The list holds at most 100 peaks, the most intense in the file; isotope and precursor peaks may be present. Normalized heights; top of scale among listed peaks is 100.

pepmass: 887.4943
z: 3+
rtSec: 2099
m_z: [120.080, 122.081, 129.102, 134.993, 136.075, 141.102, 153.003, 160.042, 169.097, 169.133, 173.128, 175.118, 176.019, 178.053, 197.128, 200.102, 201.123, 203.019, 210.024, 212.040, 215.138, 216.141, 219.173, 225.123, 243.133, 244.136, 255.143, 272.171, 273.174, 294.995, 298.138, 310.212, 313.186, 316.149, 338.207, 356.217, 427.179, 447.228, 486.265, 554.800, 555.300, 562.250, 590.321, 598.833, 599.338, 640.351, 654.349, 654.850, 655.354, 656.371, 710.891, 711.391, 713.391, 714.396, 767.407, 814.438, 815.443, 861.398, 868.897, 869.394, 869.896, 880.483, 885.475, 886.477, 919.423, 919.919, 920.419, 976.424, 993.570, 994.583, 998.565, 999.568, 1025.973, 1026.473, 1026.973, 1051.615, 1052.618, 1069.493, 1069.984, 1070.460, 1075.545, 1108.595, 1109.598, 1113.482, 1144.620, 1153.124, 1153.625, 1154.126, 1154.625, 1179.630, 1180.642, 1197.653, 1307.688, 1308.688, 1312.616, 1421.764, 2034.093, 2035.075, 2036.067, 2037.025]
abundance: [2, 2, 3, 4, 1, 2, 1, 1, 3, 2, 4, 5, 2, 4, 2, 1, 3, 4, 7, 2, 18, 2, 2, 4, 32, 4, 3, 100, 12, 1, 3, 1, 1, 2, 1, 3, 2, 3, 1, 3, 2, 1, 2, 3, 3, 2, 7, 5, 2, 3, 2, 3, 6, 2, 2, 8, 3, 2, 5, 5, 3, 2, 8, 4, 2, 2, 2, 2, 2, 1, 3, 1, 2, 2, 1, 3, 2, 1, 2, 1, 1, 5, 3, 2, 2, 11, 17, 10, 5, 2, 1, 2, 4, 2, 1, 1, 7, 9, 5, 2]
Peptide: ELIPAEEALRLLDAQLATGGIVDPR
Conf.: 0.99
Modifications: none
Molecular formula: C117H198N32O38
Calculated monoisotopic mass: 2659.4545 Da
Precursor error: +2.5 ppm
Cleavages seen: 11 of 24
Species: Mus musculus
Annotation: 175.118: y1, 272.171: y2, 486.265: y4, 656.371: y6, 713.391: y7, 814.438: y8, 885.475: y9, 998.565: y10, 1197.653: y12, 1153.124: y22++, 243.133: b2, 356.217: b3, 255.143: y2-NH3, 590.321: y12-H2O++, 1144.620: y22-NH3++, 225.123: b2-H2O, 338.207: b3-H2O, 215.138: a2, 141.102: internal-PA-CO, 169.097: internal-PA, 200.102: internal-AQ, 298.138: internal-PAE, 313.186: internal-AQL, 427.179: internal-PAEE, 216.141: a2 13C, 244.136: b2 13C, 273.174: y2 13C, 714.396: y7 13C, 815.443: y8 13C, 886.477: y9 13C, 999.568: y10 13C, 1153.625: y22++ 13C, 1154.126: y22++ 13C2, 1154.625: y22++ 13C3

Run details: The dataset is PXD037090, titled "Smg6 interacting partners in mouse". Species sampled: Mus musculus. Sample conditions: material: testis lysate; treatment: immunoprecipitation with anti-SMG7. Proteins were proteolysed with trypsin. Acquisition details: instrument LTQ Orbitrap Elite, fragmentation HCD.